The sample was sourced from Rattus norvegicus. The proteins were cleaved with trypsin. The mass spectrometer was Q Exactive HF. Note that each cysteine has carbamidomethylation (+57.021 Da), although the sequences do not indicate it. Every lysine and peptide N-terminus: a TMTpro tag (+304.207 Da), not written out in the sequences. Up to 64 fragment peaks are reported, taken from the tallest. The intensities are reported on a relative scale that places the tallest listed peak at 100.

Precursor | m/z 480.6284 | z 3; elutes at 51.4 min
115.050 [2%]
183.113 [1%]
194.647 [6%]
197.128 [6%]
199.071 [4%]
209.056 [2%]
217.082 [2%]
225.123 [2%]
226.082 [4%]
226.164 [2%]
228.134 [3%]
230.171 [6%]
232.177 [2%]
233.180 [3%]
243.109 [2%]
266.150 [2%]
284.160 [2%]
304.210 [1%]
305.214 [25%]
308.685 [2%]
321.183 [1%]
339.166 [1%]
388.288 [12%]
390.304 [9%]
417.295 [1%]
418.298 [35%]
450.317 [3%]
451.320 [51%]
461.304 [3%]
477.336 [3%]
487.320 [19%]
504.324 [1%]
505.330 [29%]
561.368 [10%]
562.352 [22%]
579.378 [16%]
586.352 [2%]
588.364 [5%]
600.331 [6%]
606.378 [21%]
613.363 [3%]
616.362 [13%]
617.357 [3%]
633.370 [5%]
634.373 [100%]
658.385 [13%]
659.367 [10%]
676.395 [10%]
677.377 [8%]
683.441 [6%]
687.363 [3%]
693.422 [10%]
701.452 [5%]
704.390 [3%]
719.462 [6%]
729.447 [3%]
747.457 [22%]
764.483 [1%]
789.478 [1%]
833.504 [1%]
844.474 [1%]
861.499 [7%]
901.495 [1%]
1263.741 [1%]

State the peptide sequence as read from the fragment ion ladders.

A neutral mass of 1438.863 Da follows from the precursor at m/z 480.6284 with charge 3+.

Start at 19.018 (water plus a proton) and follow the y series from the C-terminus:
y1 451.320: +432.302 = K(+304.21)
y2 579.378: +128.058 = Q
y3 693.422: +114.044 = N
Beyond the last y ion, up to the whole peptide (MH+): 746.45 = a gap of unknown composition

b ladder (N-terminus first), start = proton (1.007):
b1 418.298: +417.291 = L/I with the terminal +304.21
b2 505.330: +87.032 = S
b3 634.373: +129.043 = E
b4 747.457: +113.084 = L/I
b5 861.499: +114.042 = N
Last b -> MH+ - H2O (whole peptide): 560.36 = perhaps K(+304.21) + Q (order unknown)

The spectrum matches LSELNQK, whose calculated mass is 1438.864 Da. These steps cannot tell L from I.

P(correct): 99%
Interpreted peaks: 199.071 internal-SE-H2O; 217.082 internal-SE; 226.164 y(1)^2; 228.134 internal-LN; 243.109 internal-NQ; 305.214 cleaved tag; 390.304 a(1); 418.298 b(1); 451.320 y(1); 477.336 a(2); 487.320 b(2)-H2O; 505.330 b(2); 561.368 y(2)-H2O; 562.352 y(2)-NH3; 579.378 y(2); 606.378 a(3); 616.362 b(3)-H2O; 634.373 b(3); 676.395 y(3)-NH3; 693.422 y(3); 719.462 a(4); 729.447 b(4)-H2O; 747.457 b(4); 789.478 y(4)-NH3; 833.504 a(5); 844.474 b(5)-NH3; 861.499 b(5)